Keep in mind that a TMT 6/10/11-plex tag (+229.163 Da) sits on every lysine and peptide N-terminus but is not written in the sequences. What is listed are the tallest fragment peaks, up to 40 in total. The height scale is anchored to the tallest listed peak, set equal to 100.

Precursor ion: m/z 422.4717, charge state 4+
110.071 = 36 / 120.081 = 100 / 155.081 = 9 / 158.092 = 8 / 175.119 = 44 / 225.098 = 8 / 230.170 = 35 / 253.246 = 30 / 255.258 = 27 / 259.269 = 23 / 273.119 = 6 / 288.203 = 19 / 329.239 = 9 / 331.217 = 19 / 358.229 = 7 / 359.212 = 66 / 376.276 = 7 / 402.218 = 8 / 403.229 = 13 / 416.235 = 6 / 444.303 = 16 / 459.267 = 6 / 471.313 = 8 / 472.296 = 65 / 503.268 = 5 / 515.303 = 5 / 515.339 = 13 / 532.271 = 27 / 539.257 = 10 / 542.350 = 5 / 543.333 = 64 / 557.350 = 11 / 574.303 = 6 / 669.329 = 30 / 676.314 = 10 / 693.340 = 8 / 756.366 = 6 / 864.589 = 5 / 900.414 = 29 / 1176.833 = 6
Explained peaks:
110.071  imm(H)
120.081  imm(F)
155.081  int PG
158.092  y1-NH3
175.119  y1
225.098  int SH
230.170  cleaved tag
273.119  y2-NH3
331.217  a1
359.212  b1
403.229  y3
444.303  a2
472.296  b2
515.339  a3
532.271  y4
543.333  b3
669.329  y5
756.366  y6
900.414  y8
Interpretation: ELAFPGSSHEIDR
Reliability: 0.99
Monoisotopic mass: 1685.8576 Da | Bonds covered: 9 of 12 | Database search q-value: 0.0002 | Taxon: Pisum sativum | Measured neutral mass: 1685.858 Da

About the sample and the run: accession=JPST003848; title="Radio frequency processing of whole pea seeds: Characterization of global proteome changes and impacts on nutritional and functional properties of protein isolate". The sample was obtained from Lathyrus oleraceus subsp. oleraceus. Conditions of this sample: material: seed protein isolate. For digestion, trypsin was used. Mass spectrometer used: Q Exactive.